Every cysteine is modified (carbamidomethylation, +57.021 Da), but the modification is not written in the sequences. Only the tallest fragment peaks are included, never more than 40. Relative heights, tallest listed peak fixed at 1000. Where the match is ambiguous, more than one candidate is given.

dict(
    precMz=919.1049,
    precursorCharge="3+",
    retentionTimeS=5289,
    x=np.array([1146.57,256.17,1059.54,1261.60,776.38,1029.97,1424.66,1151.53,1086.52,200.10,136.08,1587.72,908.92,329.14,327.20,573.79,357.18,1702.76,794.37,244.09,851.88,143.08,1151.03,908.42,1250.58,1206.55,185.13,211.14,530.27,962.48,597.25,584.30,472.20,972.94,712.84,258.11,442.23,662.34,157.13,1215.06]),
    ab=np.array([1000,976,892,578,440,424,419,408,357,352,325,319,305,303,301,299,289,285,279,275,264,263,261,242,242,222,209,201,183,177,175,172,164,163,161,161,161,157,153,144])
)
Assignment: AAIAQELNELDYYDSPSVNARCQK, probability 0.99
Mods: only the fixed ones | Elemental formula: C117H183N33O42S | Calculated mass: 2754.2919 Da | Mass error: +0.3 ppm | Share of listed intensity explained: 97% | Bond coverage: 17 of 23 | Protein: Alpha-actinin-1 (ACTN1, P12814) | Observed mass: 2754.293 Da | Peptide ends: one end was not made by the enzyme
Interpreted peaks: {"662.34": "y5", "776.38": "y6 +N", "962.48": "y8 +SV", "1059.54": "y9 +P", "530.27": "y9^2+", "1146.57": "y10 +S", "573.79": "y10^2+", "1261.60": "y11 +D", "1424.66": "y12 +Y", "712.84": "y12^2+", "1587.72": "y13 +Y", "794.37": "y13^2+", "1702.76": "y14 +D", "851.88": "y14^2+", "908.42": "y15^2+ +L", "972.94": "y16^2+ +E", "1029.97": "y17^2+ +N", "1086.52": "y18^2+ +L", "1151.03": "y19^2+ +E", "1215.06": "y20^2+ +Q", "1250.58": "y21^2+ +A", "143.08": "b2 +AA", "256.17": "b3 +I", "327.20": "b4 +A", "584.30": "b6 +QE", "1206.55": "y20-NH3^2+", "157.13": "internal AI-CO", "185.13": "internal AI", "200.10": "internal AQ", "244.09": "internal NE", "258.11": "internal QE", "329.14": "internal AQE", "357.18": "internal ELN", "442.23": "internal IAQE", "472.20": "internal NELD", "136.08": "immonium Y", "908.92": "y15^2+ M+1", "1151.53": "y19^2+ M+1"}

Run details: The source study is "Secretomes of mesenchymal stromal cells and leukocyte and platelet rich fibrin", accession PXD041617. The sample was obtained from Homo sapiens. Recorded for this sample: material: L-PRF conditioned medium; extract: conditioned medium, 3 kDa ultrafiltration. Proteolysis was carried out with trypsin. Precursors were fragmented using HCD; instrument: LTQ Orbitrap Elite.